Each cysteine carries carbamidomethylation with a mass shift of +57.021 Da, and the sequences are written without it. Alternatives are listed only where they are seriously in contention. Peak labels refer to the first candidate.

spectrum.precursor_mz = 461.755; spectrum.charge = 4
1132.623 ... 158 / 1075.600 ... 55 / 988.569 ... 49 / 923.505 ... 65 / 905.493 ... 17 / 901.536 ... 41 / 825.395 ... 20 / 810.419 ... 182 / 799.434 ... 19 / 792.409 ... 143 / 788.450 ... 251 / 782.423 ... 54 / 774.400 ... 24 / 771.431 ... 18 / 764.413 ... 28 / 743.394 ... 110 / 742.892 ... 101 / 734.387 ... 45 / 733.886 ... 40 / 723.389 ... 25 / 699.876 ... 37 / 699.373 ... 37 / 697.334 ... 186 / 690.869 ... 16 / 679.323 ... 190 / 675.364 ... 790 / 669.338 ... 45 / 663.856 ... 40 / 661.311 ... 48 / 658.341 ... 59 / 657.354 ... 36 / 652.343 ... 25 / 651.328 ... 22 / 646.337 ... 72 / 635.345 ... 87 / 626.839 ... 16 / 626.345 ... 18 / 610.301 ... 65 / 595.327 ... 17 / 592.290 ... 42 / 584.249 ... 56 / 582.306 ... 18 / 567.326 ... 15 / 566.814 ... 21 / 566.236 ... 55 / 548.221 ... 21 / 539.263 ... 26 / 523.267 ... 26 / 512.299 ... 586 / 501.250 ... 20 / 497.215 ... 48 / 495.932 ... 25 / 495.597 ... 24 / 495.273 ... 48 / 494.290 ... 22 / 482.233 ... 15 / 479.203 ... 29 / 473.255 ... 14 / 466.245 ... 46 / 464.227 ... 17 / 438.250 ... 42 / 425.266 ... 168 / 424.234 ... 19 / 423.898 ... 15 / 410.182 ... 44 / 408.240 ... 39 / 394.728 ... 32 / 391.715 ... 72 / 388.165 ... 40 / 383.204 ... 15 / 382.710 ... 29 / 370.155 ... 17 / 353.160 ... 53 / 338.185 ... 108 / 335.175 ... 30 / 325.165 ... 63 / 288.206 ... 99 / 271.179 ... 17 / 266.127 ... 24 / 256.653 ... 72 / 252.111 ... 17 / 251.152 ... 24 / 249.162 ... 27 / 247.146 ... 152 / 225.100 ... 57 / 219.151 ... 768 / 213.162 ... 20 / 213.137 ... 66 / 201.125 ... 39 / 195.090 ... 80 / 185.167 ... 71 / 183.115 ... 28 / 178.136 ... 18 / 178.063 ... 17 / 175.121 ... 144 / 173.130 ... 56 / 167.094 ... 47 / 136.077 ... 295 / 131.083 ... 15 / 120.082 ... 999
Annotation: 175.121 y1 | 288.206 y2 | 425.266 y3 | 213.137 y3(2+) | 512.299 y4 | 256.653 y4(2+) | 675.364 y5 | 338.185 y5(2+) | 788.450 y6 | 394.728 y6(2+) | 901.536 y7 | 988.569 y8 | 1075.600 y9 | 1132.623 y10 | 566.814 y10(2+) | 635.345 y11(2+) | 423.898 y11(3+) | 663.856 y12(2+) | 699.373 y13(2+) | 742.892 y14(2+) | 495.597 y14(3+) | 799.434 y15(2+) | 247.146 b2 | 271.179 y2-NH3 | 408.240 y3-NH3 | 494.290 y4-H2O | 495.273 y4-NH3 | 657.354 y5-H2O | 658.341 y5-NH3 | 626.345 y11-H2O(2+) | 733.886 y14-H2O(2+) | 219.151 a2 | 167.094 internal-GH-CO | 173.130 internal-LS-CO | 183.115 internal-LS-H2O | 185.167 internal-VL-CO | 195.090 internal-GH | 201.125 internal-LS | 213.162 internal-VL | 225.100 internal-SH | 251.152 internal-HL | 252.111 internal-GHG | 266.127 internal-AGH | 353.160 internal-SAGH | 370.155 internal-YSH-H2O | 388.165 internal-YSH | 501.250 internal-LYSH | 120.082 immonium F | 136.077 immonium Y | 424.234 y11(3+) iso1 | 495.932 y14(3+) iso1 | 699.876 y13(2+) iso1 | 734.387 y14-H2O(2+) iso1 | 743.394 y14(2+) iso1
Proposed peptides:
#1 FVLSAGHGSSLLYSHLR [confident, 99%]
Mods: none; Chemical formula: C84H130N24O23; Theoretical neutral mass: 1842.9741 Da; Share of listed intensity explained: 75%; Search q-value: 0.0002; Precursor neutral mass: 1842.991 Da

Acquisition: The proteins underwent trypsin digestion. The instrument was Orbitrap Fusion Lumos, and the fragmentation method was HCD.